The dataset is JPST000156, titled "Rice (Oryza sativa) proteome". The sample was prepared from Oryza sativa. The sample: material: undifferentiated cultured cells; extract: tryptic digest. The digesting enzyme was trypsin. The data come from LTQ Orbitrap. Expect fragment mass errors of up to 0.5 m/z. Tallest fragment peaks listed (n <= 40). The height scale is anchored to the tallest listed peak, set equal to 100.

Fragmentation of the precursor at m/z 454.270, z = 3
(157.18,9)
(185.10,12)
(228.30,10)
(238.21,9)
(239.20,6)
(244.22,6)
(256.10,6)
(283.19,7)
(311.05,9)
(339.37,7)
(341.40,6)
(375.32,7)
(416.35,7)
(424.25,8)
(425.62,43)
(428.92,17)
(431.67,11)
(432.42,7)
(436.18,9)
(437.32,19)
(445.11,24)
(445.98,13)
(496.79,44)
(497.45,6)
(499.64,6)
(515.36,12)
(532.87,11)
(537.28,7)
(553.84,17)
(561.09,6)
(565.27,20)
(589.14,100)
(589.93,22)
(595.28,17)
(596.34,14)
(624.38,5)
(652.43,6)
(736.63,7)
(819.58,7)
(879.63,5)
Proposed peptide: SPAILQVHPSALK
Estimated probability: 0.99
Modified residues: none | Theoretical neutral mass: 1359.7874 Da | Intensity explained: 47% | Cleavages seen: 7 of 12
Peaks accounted for:
- a2, 157.18
- b2, 185.10
- b3-H2O, 238.21
- b3, 256.10
- y12^3+, 425.62
- y9^2+, 496.79
- y5, 515.36
- y10^2+, 553.84
- y11^2+, 589.14
- y6, 652.43
- y8, 879.63